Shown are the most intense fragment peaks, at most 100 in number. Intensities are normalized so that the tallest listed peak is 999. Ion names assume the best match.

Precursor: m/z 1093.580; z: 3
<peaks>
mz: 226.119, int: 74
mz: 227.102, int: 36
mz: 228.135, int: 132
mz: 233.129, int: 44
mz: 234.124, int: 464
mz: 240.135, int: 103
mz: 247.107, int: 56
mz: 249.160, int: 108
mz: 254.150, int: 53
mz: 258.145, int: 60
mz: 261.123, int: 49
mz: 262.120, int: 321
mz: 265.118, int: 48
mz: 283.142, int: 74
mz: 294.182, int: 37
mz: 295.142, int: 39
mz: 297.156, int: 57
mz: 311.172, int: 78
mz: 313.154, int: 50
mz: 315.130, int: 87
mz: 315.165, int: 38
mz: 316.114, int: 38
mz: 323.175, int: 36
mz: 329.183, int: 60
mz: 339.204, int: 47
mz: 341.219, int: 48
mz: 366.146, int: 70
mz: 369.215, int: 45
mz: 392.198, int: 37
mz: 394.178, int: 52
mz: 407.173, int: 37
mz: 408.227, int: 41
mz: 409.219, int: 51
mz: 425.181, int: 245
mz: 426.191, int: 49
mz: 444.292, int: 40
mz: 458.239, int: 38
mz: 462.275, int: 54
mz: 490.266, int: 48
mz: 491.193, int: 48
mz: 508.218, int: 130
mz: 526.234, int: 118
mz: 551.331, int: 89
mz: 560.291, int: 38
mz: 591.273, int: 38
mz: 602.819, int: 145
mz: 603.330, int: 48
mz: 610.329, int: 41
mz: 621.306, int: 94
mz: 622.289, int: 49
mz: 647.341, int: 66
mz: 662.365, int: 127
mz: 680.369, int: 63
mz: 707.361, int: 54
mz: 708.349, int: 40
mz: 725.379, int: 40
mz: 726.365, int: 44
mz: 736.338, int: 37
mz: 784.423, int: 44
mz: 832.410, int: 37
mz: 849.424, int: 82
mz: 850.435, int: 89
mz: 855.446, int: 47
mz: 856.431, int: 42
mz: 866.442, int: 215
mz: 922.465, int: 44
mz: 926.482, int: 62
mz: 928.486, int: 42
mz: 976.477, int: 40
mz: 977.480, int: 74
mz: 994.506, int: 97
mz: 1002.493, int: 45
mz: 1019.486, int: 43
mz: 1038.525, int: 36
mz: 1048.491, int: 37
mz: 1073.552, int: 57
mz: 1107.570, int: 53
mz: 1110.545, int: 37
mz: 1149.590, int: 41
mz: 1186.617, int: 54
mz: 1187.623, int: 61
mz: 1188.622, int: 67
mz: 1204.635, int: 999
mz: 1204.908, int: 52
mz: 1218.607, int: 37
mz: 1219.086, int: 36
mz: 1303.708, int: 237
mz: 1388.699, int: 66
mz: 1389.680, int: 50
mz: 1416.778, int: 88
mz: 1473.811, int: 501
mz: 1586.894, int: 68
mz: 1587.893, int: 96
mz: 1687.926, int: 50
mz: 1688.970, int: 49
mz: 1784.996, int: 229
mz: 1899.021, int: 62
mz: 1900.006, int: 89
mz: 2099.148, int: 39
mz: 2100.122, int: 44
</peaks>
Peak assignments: y4 = 551.331; y5 +E = 680.369; y9 = 1107.570; y10 +P = 1204.635; y10++ = 602.819; y11 +V = 1303.708; y12 +I = 1416.778; y13 +G = 1473.811; y14 +I = 1586.894; y15 +T = 1687.926; y16 +P = 1784.996; y17 +N = 1899.021; y19 +AE = 2099.148; b2 +NF = 262.120; b3 +Y = 425.181; b4 +T = 526.234; b7 +LNL = 866.442; b9 +GA = 994.506; y5-H2O = 662.365; y10-H2O = 1186.617; y10-NH3 = 1187.623; b3-H2O = 407.173; b4-H2O = 508.218; b5-H2O = 621.306; b5-NH3 = 622.289; b6-NH3 = 736.338; b7-NH3 = 849.424; b9-H2O = 976.477; b9-NH3 = 977.480; a2 = 234.124; LN internal = 228.135; ASV-H2O internal = 240.135; YT-H2O internal = 247.107; ASV internal = 258.145; YT internal = 265.118; NPT-H2O internal = 295.142; TLN-H2O internal = 311.172; NPT internal = 313.154; AEN internal = 315.130; GASV internal = 315.165; GEE internal = 316.114; TLN internal = 329.183; PIQ internal = 339.204; LNL internal = 341.219; PTIG internal = 369.215; y10-NH3 isotope = 1188.622; y14 isotope = 1587.893
Possible peptides: {"NFYTLNLGASVAENPTIGIVPIQGEEFTKR": "secure"}
Bonds covered: 17 of 29
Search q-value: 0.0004
From protein: Uncharacterized protein (NITMOv2_2517, A0A0K2GDA5)
Residues: 116-145
Organism: Nitrospira moscoviensis
Residues whose order the peaks leave open: N1-F2, L5-L7, G8-A9, S10-V11, A12-E13, I22-E25, F27-R30

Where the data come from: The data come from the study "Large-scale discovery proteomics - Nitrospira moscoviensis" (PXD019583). The sample comes from Nitrospira moscoviensis. Sample conditions: strain: M-1; genome: NZ_CP011801.1; material: cells; medium: NOB mineral salts medium with nitrite; setting: membrane bioreactor, steady state; extract: membrane protein fraction (DDM solubilised). The digestion used trypsin. MS/MS acquired on Q Exactive.